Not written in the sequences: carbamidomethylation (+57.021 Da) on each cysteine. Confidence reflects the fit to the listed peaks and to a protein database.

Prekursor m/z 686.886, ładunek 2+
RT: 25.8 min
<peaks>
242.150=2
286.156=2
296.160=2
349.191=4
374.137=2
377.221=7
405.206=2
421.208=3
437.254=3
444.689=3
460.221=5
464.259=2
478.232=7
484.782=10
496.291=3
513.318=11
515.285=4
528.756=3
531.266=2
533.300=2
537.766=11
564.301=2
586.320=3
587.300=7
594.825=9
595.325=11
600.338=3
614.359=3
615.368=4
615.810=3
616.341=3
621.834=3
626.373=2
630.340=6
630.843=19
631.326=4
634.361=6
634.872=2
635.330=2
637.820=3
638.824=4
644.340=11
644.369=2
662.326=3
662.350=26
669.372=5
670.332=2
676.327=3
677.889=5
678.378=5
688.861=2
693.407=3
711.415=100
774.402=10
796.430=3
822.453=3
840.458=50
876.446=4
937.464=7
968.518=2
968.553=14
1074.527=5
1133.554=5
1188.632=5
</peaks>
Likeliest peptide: LAGYKEPTPIQR
Reliability: confident
Close rivals: -
PTMs: none
Chemical formula: C62H101N17O18
Calculated mass: 1371.7510 Da
Cleavages seen: 8 of 11
Observed mass: 1371.757 Da
Identified fragments: 513.318 y4, 614.359 y5, 711.415 y6, 840.458 y7, 968.553 y8, 484.782 y8 2+, 1188.632 y10, 594.825 y10 2+, 630.340 y11 2+, 242.150 b3, 405.206 b4, 533.300 b5, 662.350 b6, 286.156 y2-NH3, 496.291 y4-NH3, 693.407 y6-H2O, 822.453 y7-H2O, 586.320 y10-NH3 2+, 621.834 y11-NH3 2+, 644.340 b6-H2O, 377.221 a4, 677.889 precursor-H2O 2+, 678.378 precursor-NH3 2+, 296.160 int. PTP, 421.208 int. YKE, 478.232 int. GYKE, 595.325 y10 2+ 13C

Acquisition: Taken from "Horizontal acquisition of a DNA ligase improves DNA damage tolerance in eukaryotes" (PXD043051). The sample under study is from Adineta vaga. The digestion used trypsin. Acquired on timsTOF Pro.